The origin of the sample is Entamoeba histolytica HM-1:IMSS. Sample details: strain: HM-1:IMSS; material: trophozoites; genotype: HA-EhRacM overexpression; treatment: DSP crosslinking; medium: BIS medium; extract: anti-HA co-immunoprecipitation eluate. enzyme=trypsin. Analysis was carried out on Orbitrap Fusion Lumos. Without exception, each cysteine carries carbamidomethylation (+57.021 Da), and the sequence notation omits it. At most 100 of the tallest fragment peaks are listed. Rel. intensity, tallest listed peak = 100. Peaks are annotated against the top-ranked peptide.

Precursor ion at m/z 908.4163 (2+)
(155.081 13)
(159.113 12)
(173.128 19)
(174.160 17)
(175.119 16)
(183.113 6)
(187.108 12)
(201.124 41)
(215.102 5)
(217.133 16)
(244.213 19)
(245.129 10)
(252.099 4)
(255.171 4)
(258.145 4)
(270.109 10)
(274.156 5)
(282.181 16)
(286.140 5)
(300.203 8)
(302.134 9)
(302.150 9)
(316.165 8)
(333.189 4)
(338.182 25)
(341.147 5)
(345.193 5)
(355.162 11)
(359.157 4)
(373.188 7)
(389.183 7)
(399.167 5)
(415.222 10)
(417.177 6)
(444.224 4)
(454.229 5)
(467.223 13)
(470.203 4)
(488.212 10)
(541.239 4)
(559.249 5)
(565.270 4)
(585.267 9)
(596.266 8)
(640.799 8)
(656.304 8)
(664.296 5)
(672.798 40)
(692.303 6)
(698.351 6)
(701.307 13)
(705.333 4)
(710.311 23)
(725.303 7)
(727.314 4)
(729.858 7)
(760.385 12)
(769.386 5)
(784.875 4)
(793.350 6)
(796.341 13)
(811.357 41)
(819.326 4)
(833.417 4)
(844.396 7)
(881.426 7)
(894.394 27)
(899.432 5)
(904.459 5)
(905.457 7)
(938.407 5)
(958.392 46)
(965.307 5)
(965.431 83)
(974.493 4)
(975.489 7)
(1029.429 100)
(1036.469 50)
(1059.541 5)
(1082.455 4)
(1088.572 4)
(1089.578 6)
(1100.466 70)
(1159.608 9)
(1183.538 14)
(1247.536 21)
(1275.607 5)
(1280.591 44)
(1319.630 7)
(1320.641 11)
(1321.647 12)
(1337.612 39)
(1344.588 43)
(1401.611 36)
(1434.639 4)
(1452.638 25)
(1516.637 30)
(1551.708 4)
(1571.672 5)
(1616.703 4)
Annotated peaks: 1029.429 = y8 | 965.431 = y8-CH4SO | 1100.466 = y9 | 1036.469 = y9-CH4SO | 958.392 = y7 | 1280.591 = y11-CH4SO | 1344.588 = y11 | 201.124 = b2 | 811.357 = y6 | 672.798 = y11²⁺ | 1337.612 = y12-CH4SO | 1401.611 = y12 | 1516.637 = y13 | 894.394 = y7-CH4SO | 1452.638 = y13-CH4SO | 338.182 = y2 | 710.311 = y5 | 1247.536 = y10 | 173.128 = a2 | 282.181 = b3-H2O | 175.119 = y1 | 217.133 = internal PF-CO | 1183.538 = y10-CH4SO | 701.307 = y12²⁺ | 467.223 = y3 | 155.081 = internal GP | 159.113 = internal SV-CO | 187.108 = internal SV | 245.129 = internal PF | 270.109 = internal DGP | 415.222 = b4 | 302.134 = internal SVD | 302.150 = internal GPF | 596.266 = y4 | 640.799 = y11-CH4SO²⁺ | 316.165 = internal PFA | 373.188 = internal GPFA | 183.113 = b2-H2O | 793.350 = y6-H2O | 417.177 = internal DGPF | 692.303 = y5-H2O | 698.351 = b7-H2O | 454.229 = b5-H2O | 215.102 = internal VD | 769.386 = b8-H2O | 359.157 = internal SVDG | 1082.455 = y9-H2O | 1551.708 = y14-CH4SO
Candidates: {"LSVDGPFAAM(+15.99)TNEEYR": "secure"}
Mods: oxidation on M10; Precursor error: +1.9 ppm; Matched intensity: 76%; Protein match: Cysteine proteinase 2 (CP2, Q01958); Species: Entamoeba histolytica; Order taken from the database: L1-S2